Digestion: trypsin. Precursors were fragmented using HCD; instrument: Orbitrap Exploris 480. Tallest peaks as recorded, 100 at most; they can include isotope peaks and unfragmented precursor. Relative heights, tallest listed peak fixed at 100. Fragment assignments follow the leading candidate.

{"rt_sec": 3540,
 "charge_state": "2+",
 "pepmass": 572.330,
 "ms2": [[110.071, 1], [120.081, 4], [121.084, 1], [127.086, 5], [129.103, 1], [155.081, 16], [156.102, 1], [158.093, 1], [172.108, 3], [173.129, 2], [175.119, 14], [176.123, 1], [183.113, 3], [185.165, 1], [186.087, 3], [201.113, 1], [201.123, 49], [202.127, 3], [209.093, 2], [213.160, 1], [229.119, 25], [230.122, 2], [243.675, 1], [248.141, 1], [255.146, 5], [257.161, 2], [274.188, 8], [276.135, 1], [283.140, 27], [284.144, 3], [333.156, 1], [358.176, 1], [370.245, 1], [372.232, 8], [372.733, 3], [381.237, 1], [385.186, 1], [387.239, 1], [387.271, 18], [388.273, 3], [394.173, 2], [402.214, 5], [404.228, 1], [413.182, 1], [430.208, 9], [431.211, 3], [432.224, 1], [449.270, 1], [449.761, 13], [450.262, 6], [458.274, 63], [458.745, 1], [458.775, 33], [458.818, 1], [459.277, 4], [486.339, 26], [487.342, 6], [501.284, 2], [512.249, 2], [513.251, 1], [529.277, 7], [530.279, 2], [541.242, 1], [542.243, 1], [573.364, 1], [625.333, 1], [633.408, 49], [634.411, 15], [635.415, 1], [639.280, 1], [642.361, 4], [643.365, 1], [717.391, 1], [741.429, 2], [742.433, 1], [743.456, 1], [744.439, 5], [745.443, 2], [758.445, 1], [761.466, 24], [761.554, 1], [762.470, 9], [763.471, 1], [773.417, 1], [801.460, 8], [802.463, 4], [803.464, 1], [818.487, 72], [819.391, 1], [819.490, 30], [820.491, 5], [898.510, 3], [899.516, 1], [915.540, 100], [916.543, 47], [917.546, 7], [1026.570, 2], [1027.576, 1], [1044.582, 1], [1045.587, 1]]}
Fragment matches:
120.081 immonium F
127.086 int. PG-CO
155.081 int. PG
158.093 y1-NH3
175.119 y1
176.123 y1 isotope
185.165 int. VI-CO
186.087 int. GQ
201.123 a2
202.127 a2 isotope
213.160 int. VI
229.119 b2
230.122 b2 isotope
248.141 int. QF-CO
257.161 y2-NH3
274.188 y2
276.135 int. QF
283.140 int. PGQ
284.144 int. PGQ isotope
333.156 int. GQF
370.245 y3-NH3
381.237 y6^2
387.271 y3
388.273 y3 isotope
430.208 int. PGQF
431.211 int. PGQF isotope
432.224 int. GQFV
449.761 y8-NH3^2
450.262 y8-NH3^2 isotope
458.274 y8^2
458.775 y8^2 isotope
459.277 y8^2 2nd isotope
486.339 y4
487.342 y4 isotope
529.277 int. PGQFV
530.279 int. PGQFV isotope
633.408 y5
634.411 y5 isotope
635.415 y5 2nd isotope
642.361 int. PGQFVI
643.365 int. PGQFVI isotope
744.439 y6-NH3
745.443 y6-NH3 isotope
761.466 y6
762.470 y6 isotope
763.471 y6 2nd isotope
801.460 y7-NH3
802.463 y7-NH3 isotope
803.464 y7-NH3 2nd isotope
818.487 y7
819.490 y7 isotope
820.491 y7 2nd isotope
898.510 y8-NH3
899.516 y8-NH3 isotope
915.540 y8
916.543 y8 isotope
917.546 y8 2nd isotope
1026.570 y9-H2O
1027.576 y9-H2O isotope
1044.582 y9
1045.587 y9 isotope
Best match: VEPGQFVIVR (prob. 99%)
Modified residues: none
Explained intensity: 92%
Bonds covered: 9 of 9
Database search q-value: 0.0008
Neutral mass: 1142.645 Da